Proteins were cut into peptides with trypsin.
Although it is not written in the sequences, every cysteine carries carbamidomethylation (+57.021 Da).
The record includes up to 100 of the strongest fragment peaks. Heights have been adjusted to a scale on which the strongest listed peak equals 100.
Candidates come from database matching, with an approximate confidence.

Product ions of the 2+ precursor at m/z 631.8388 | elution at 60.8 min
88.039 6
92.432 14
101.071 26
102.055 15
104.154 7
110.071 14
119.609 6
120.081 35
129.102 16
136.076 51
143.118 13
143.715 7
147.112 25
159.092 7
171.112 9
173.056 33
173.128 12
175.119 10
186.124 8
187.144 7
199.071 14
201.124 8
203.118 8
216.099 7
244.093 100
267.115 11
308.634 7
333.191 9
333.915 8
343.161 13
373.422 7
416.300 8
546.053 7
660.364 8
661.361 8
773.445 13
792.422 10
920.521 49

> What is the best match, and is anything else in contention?
DGAVFLDEIRK, probability 99%

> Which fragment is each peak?
88.039 a1, 102.055 imm. E, 120.081 imm. F, 129.102 y1-H2O, 143.118 internal AV-CO, 147.112 y1, 171.112 internal AV, 173.056 b2, 216.099 a3, 244.093 b3, 343.161 b4, 416.300 y3, 660.364 y5, 773.445 y6, 920.521 y7

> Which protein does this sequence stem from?
Orotidine 5'-phosphate decarboxylase (pyrF, P56155, Helicobacter pylori), residues 39 to 49.